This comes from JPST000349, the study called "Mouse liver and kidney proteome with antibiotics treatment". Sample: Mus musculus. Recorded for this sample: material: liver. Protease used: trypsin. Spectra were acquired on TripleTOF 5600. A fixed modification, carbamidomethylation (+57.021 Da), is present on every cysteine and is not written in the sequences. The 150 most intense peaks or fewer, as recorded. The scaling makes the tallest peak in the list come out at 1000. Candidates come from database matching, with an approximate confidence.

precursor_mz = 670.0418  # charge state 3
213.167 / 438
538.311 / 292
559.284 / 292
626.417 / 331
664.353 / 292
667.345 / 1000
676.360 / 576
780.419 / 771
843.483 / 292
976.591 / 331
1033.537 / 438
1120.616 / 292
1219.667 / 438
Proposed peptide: VLVLGSGYVSGPVLEYLSR (0.60); alternatively something else (0.40)
Interpreted peaks:
* 667.35 = y5
* 780.42 = y6
* 1120.62 = y10
* 1219.67 = y11